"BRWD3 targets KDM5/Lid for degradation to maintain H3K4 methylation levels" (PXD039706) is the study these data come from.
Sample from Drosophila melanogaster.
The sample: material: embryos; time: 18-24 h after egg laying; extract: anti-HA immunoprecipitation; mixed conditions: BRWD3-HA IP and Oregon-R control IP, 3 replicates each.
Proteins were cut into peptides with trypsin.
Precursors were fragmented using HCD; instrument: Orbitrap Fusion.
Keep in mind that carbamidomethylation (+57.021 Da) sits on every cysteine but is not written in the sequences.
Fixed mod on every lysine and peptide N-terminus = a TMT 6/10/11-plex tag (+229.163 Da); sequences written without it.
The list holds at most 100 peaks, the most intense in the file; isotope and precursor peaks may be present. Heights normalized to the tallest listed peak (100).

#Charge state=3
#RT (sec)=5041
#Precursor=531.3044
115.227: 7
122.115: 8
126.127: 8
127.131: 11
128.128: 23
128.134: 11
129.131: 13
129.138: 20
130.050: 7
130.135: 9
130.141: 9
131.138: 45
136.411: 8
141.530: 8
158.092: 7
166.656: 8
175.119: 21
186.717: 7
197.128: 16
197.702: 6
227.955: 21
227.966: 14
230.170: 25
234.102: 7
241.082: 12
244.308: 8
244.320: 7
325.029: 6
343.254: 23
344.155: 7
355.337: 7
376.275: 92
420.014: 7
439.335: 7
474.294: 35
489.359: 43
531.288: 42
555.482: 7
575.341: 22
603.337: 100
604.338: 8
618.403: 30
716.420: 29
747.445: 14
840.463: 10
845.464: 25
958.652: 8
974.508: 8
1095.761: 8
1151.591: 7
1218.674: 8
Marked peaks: 376.28 = y1 +K, 489.36 = y2 +L, 618.40 = y3 +E, 747.45 = y4 +E, 343.25 = b1 +I, 474.29 = b2 +M, 603.34 = b3 +E, 716.42 = b4 +L, 845.46 = b5 +E, 974.51 = b6 +E, 575.34 = a3, 230.17 = intact tag, 126.13 = reporter, 127.13 = reporter, 128.13 = reporter, 128.13 = reporter, 129.13 = reporter, 129.14 = reporter, 130.14 = reporter, 130.14 = reporter, 131.14 = reporter, 604.34 = b3 isotope
Top hit: IMELEEELK (prob. 99%)
PTMs: only the fixed ones
Molecular formula: C65[13C]8H124N12[15N]2O22S
Matched intensity: 67%
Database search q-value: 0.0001
Protein: Tropomyosin-2 (Tm2, P09491)
Protein positions: 190-198
Observed mass: 1590.891 Da